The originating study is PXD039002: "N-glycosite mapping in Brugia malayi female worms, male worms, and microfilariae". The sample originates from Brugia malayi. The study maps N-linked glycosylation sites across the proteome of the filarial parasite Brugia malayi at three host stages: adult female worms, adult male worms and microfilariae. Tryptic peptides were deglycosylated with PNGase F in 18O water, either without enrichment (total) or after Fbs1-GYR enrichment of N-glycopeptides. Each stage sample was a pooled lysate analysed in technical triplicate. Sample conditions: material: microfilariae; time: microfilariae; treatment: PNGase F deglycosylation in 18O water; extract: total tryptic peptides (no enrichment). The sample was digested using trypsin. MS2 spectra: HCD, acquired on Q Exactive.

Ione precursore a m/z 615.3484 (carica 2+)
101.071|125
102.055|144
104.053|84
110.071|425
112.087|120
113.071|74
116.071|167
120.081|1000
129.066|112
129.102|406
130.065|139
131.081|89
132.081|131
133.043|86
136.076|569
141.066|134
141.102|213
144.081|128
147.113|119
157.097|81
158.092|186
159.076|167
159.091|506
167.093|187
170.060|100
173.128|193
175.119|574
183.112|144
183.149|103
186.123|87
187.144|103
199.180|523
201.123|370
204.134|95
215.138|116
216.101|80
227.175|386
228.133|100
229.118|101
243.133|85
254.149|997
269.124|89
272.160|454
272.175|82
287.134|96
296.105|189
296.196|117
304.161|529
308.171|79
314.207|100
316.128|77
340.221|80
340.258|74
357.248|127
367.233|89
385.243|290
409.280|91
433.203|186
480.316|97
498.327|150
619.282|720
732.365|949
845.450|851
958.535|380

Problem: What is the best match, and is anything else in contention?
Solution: ASLLLLWEER (99%)

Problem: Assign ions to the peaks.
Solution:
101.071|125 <?>
102.055|144 <Imm-E>
104.053|84 <?>
110.071|425 <?>
112.087|120 <Imm-R-NH3>
113.071|74 <?>
116.071|167 <?>
120.081|1000 <?>
129.066|112 <?>
129.102|406 <?>
130.065|139 <?>
131.081|89 <a2>
132.081|131 <?>
133.043|86 <?>
136.076|569 <?>
141.066|134 <b2-H2O>
141.102|213 <?>
144.081|128 <?>
147.113|119 <?>
157.097|81 <?>
158.092|186 <y1-NH3>
159.076|167 <b2>
159.091|506 <Imm-W>
167.093|187 <?>
170.060|100 <?>
173.128|193 <int. SL-CO>
175.119|574 <y1>
183.112|144 <int. SL-H2O>
183.149|103 <?>
186.123|87 <?>
187.144|103 <?>
199.180|523 <int. LL-CO>
201.123|370 <int. SL>
204.134|95 <?>
215.138|116 <?>
216.101|80 <?>
227.175|386 <int. LL>
228.133|100 <?>
229.118|101 <?>
243.133|85 <?>
254.149|997 <b3-H2O>
269.124|89 <?>
272.160|454 <b3>
272.175|82 <?>
287.134|96 <y2-NH3>
296.105|189 <?>
296.196|117 <int. SLL-H2O>
304.161|529 <y2>
308.171|79 <?>
314.207|100 <int. SLL>
316.128|77 <int. WE>
340.221|80 <?>
340.258|74 <int. LLL>
357.248|127 <a4>
367.233|89 <b4-H2O>
385.243|290 <b4>
409.280|91 <?>
433.203|186 <y3>
480.316|97 <b5-H2O>
498.327|150 <b5>
619.282|720 <y4>
732.365|949 <y5>
845.450|851 <y6>
958.535|380 <y7>

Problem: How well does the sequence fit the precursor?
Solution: Taking 615.3481 as the calculated m/z, the error equals +0.5 ppm.

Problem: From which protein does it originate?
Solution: BMA-SPC-1 (Bma-spc-1, A0A0H5S2L4), residues 467 to 476.

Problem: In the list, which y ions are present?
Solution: y1, y2, y3, y4, y5, y6 and y7.

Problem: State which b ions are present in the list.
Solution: b2, b3, b4 and b5.